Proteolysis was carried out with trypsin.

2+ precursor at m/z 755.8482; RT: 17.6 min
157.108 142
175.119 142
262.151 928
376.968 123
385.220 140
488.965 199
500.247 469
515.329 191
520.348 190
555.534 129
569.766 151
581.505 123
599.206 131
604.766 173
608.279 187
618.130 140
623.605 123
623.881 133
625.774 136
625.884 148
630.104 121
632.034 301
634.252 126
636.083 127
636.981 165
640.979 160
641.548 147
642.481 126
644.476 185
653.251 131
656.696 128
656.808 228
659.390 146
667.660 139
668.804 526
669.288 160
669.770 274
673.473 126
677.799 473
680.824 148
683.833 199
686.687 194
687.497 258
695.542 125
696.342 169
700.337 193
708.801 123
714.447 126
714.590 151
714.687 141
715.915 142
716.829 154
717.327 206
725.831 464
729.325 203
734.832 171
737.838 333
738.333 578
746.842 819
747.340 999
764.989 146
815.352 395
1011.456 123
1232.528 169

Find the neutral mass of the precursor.
1509.682 Da, obtained as 2 × (m/z − 1.00728).

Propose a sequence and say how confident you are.
RVEDAEDRYDSR
Assignment confidence: secure
Other possibilities: none found

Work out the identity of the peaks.
747.340 is precursor-17^2+; 262.151 is y2; 746.842 is precursor-18^2+; 677.799 is y11^2+; 500.247 is b4; 815.352 is b7; 696.342 is y5; 1232.528 is b10-17; 669.288 is y11-17^2+; 157.108 is y1-18; 175.119 is y1; 385.220 is b3; 1011.456 is y8